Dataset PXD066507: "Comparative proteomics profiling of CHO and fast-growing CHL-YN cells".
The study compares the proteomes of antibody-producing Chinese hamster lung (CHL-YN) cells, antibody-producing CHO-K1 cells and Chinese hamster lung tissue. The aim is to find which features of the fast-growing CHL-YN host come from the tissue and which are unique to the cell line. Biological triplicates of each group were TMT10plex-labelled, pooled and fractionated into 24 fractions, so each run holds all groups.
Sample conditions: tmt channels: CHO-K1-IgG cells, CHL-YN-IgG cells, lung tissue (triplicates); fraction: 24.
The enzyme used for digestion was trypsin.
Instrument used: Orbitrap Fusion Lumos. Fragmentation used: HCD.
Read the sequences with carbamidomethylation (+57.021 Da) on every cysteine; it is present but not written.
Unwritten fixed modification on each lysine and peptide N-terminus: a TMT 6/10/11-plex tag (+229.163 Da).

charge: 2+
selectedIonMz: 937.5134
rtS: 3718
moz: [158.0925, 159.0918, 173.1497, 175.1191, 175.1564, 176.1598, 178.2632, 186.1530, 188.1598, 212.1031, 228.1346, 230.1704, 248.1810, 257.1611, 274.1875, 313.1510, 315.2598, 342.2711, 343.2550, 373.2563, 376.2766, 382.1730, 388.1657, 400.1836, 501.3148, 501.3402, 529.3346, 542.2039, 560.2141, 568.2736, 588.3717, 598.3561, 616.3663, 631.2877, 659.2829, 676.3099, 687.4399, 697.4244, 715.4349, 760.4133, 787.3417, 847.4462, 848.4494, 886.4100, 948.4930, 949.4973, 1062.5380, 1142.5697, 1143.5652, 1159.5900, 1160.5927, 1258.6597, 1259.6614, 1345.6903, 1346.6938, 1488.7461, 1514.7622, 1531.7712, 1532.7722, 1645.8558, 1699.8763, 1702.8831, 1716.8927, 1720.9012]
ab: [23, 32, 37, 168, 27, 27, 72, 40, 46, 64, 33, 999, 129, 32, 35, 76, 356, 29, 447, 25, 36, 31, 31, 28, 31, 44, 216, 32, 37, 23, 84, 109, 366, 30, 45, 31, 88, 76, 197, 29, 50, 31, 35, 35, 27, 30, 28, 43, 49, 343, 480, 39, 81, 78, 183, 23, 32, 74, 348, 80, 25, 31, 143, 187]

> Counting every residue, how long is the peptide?
14 residues in total.

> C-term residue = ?
Arginine, symbol R.

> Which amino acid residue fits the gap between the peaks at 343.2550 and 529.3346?
Observed difference: 186.0796. Matching residue: tryptophan (W). Residue mass: 186.0793.

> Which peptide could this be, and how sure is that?
IWSVPNTSCVQVVR
Confidence in the match: 99%

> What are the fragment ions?
175.1191 → y1+
274.1875 → y2+
373.2563 → y3+
501.3148 → y4+
760.4133 → y6+
847.4462 → y7+
948.4930 → y8+
1062.5380 → y9+
1159.5900 → y10+
1258.6597 → y11+
1345.6903 → y12+
1531.7712 → y13+
343.2550 → b1+
529.3346 → b2+
616.3663 → b3+
715.4349 → b4+
158.0925 → y1-NH3+
257.1611 → y2-NH3+
1142.5697 → y10-NH3+
598.3561 → b3-H2O+
697.4244 → b4-H2O+
315.2598 → a1+
501.3402 → a2+
588.3717 → a3+
687.4399 → a4+
212.1031 → internal-PN
228.1346 → internal-VQ
313.1510 → internal-PNT
388.1657 → internal-CVQ
400.1836 → internal-PNTS
560.2141 → internal-PNTSC
659.2829 → internal-PNTSCV
159.0918 → imm. W
230.1704 → tag ion
949.4973 → y8+ isotope
1143.5652 → y10-NH3+ isotope
1160.5927 → y10+ isotope